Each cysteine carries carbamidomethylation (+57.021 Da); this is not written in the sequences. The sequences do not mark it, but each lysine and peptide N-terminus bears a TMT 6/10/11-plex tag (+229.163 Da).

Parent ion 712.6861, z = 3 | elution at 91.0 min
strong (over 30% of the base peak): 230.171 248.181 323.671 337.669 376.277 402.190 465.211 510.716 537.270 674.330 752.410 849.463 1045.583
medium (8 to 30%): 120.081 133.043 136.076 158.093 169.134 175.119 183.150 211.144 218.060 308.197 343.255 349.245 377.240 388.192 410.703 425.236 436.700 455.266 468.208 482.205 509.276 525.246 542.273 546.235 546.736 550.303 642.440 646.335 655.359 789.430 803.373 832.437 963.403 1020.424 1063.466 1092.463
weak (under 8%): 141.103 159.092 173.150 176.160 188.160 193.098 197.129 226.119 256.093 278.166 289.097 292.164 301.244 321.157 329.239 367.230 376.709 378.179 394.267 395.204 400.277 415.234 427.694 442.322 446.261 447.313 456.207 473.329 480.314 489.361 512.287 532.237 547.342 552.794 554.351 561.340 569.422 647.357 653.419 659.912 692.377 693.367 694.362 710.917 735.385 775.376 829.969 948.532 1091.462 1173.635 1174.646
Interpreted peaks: 849.46 -> y7, 230.17 -> tag ion, 537.27 -> b2, 510.72 -> b6 2+, 752.41 -> y6, 674.33 -> b3, 337.67 -> b3 2+, 1045.58 -> y9, 402.19 -> b4 2+, 832.44 -> y7-NH3, 482.21 -> b5 2+, 542.27 -> y4, 803.37 -> b4, 175.12 -> y1, 169.13 -> int(PV-CO), 183.15 -> int(PI-CO), 120.08 -> Imm-F, 377.24 -> b1, 136.08 -> Imm-Y, 211.14 -> int(PI), 308.20 -> int(PPI), 509.28 -> a2, 646.34 -> a3, 1020.42 -> b6, 425.24 -> y7 2+, 655.36 -> y5, 963.40 -> b5, 1063.47 -> a7, 133.04 -> Imm-C(cam), 546.74 -> b7 2+ 13C, 546.24 -> b7 2+, 455.27 -> int(PPIF), 349.25 -> a1, 525.25 -> y4-NH3, 218.06 -> int(CG), 550.30 -> y10-NH3 2+, 158.09 -> y1-NH3, 1091.46 -> b7, 775.38 -> a4, 289.10 -> int(CGA), 512.29 -> int(PPIFG), 948.53 -> y8, 415.23 -> int(PIFG), 376.71 -> y6 2+, 321.16 -> y2-NH3, 378.18 -> y3-NH3, 395.20 -> y3, 1174.65 -> y11 13C, 226.12 -> int(GAP), 1173.64 -> y11, 735.39 -> y6-NH3, 197.13 -> int(PV)
Top candidate: FCHECGAPVPPIFGYR
Conf.: 99%
Mods: only the fixed ones | Explained intensity: 65% | Backbone bonds with an ion: 14 of 15 | Species: Mus musculus | Neutral mass: 2135.036 Da | Order taken from the database: G14-Y15

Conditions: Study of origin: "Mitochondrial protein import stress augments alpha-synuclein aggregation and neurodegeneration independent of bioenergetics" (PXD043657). The sample was obtained from Mus musculus. The sample: material: spinal cord, Triton X-100 insoluble fraction; extract: 0.5% Triton X-100 insoluble fraction. Cleaved with trypsin. What were the spectra measured on? Orbitrap Fusion Lumos.